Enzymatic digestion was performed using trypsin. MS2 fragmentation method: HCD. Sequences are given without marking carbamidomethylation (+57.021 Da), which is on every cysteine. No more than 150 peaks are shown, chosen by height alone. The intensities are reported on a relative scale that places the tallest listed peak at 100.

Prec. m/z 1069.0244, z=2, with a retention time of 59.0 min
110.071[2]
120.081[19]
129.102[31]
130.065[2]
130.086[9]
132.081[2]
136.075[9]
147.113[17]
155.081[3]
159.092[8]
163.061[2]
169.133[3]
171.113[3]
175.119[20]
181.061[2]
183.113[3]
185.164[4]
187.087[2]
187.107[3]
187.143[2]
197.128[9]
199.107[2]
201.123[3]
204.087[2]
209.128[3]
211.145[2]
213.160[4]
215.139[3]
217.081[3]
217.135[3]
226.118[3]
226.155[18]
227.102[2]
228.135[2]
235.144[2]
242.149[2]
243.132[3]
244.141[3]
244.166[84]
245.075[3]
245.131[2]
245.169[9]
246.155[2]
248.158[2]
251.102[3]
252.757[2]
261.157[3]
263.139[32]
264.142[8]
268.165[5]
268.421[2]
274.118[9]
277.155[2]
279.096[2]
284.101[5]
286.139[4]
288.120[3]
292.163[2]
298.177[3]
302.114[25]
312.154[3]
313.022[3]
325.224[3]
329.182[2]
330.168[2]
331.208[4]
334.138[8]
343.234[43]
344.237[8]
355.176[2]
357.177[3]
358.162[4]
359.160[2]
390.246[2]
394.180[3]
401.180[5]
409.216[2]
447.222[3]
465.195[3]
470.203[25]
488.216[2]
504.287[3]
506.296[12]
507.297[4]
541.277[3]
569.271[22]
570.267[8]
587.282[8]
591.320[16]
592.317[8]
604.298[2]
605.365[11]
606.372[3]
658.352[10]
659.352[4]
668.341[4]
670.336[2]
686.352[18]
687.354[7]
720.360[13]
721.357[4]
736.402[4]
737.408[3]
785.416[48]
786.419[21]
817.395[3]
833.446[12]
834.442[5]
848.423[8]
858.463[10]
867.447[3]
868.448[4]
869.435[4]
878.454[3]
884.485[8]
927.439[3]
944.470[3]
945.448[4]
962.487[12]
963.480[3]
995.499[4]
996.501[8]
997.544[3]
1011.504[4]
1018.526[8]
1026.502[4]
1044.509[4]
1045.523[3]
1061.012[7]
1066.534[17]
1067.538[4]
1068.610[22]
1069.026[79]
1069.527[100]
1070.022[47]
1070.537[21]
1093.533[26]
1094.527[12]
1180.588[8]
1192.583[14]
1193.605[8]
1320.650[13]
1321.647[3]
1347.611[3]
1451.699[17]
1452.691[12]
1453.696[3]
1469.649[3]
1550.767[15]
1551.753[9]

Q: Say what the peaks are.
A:
159.092 imm W
175.119 y1
274.118 a2
284.101 b2-H2O
302.114 b2
312.154 LES-H2O internal
330.168 LES internal
390.246 y3
401.180 b3
470.203 b4-H2O
488.216 b4
504.287 y4
569.271 b5-H2O
587.282 b5
591.320 y5
658.352 a6
659.352 a6 iso1
668.341 b6-H2O
686.352 b6
687.354 b6 iso1
720.360 y6
721.357 y6 iso1
817.395 b7
833.446 y7
834.442 y7 iso1
927.439 b8-H2O
944.470 y8-H2O
945.448 b8
962.487 y8
1011.504 y17 2+
1026.502 b9-H2O
1044.509 b9
1069.026 precursor 2+
1069.527 precursor 2+ iso1
1070.022 precursor 2+ iso2
1093.533 y9
1094.527 y9 iso1
1192.583 y10
1320.650 y11
1321.647 y11 iso1
1451.699 y12
1452.691 y12 iso1
1453.696 y12 iso2
1550.767 y13

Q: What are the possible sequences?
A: {"DWVSVVMQVMELESNSKR": "secure, 99%"}

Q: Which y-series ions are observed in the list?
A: y1, y3, y4, y5, y6, y7, y8, y9, y10, y11, y12, y13 and y17.

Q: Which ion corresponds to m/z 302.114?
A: The signal at m/z 302.114 is annotated b2: the first 2 residues (DW), charge 1+.

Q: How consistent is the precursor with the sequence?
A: That is an error of -0.1 ppm, since the calculated m/z is 1069.0245.